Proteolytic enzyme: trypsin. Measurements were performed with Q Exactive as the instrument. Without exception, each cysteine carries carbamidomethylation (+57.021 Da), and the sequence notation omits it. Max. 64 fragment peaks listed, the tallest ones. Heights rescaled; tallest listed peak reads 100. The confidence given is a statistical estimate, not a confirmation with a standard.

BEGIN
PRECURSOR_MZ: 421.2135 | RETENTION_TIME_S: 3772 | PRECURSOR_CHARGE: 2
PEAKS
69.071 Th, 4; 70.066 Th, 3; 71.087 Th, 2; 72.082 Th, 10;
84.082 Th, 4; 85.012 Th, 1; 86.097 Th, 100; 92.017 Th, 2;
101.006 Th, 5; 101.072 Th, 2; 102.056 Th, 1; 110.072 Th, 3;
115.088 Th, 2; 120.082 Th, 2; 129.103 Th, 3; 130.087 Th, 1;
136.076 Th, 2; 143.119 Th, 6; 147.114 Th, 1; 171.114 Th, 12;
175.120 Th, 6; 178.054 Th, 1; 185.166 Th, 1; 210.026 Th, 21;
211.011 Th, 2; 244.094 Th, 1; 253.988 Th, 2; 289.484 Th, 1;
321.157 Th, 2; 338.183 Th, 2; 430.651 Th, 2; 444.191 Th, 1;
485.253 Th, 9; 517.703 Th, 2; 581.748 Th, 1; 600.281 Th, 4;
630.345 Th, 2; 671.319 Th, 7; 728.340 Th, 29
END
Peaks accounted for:
* 175.120 = y1
* 338.183 = y2
* 485.253 = y3
* 600.281 = y4
* 671.319 = y5
* 728.340 = y6
* 171.114 = b2
* 321.157 = y2-NH3
* 143.119 = a2
* 244.094 = internal GAD
* 86.097 = immonium L/I
* 120.082 = immonium F
* 136.076 = immonium Y
Best hit: IGADFYR
Chance of being right: 99%
Modified residues: none
Chemical formula: C39H56N10O11
Error: -0.7 ppm
Bond coverage: 6 of 6